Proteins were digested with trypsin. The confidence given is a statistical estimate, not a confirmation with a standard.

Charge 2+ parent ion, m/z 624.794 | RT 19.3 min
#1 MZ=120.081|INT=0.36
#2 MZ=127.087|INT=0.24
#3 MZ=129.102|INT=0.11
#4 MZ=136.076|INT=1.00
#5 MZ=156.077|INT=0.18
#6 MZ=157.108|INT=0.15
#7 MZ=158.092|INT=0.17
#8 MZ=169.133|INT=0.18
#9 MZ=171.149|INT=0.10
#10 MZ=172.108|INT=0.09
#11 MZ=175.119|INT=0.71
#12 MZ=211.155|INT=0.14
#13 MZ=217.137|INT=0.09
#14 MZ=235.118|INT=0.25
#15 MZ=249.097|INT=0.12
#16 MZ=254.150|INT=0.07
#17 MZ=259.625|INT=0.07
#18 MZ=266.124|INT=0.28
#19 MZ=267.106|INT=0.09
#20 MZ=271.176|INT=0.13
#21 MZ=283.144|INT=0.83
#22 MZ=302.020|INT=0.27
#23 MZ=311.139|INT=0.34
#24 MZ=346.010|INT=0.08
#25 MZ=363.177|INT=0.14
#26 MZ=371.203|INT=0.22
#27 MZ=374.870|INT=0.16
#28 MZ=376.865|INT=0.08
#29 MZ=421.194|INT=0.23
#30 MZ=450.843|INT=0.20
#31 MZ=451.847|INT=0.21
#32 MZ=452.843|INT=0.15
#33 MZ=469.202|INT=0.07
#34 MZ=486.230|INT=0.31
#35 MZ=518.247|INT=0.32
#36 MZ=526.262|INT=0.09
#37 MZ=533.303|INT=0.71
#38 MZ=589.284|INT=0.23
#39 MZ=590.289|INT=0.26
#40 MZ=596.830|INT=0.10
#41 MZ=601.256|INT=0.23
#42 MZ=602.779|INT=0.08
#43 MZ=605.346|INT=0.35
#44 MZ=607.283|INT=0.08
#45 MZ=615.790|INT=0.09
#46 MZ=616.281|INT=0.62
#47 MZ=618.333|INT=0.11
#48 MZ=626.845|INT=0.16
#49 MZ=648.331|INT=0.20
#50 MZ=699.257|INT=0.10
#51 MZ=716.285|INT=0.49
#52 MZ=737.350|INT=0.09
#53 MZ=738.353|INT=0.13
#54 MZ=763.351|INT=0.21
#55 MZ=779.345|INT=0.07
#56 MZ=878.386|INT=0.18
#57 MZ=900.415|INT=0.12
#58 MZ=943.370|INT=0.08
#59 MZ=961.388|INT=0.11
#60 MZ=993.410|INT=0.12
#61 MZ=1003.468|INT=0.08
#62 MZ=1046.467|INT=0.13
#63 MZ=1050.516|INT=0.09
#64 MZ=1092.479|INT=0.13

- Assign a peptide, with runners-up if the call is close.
  RVDDDDSGTLR, confident, 99%

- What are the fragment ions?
  y1 175.119; y5 533.303; y6 648.331; y7 763.351; y8 878.386; y9 993.410; y10 1092.479; b3 371.203; b4 486.230; b5 601.256; b6 716.285; b9 961.388; y1-H2O 157.108; y1-NH3 158.092; y2-NH3 271.176; b4-NH3 469.202; b6-NH3 699.257; b9-H2O 943.370; prec-H2O 2+ 615.790; prec-NH3 2+ 616.281

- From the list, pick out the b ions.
  b3, b4, b5, b6 and b9.

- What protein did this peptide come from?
  AGC/PKC/ALPHA protein kinase (PTSG_06585, F2UG86, Salpingoeca rosetta), residues 85 to 95.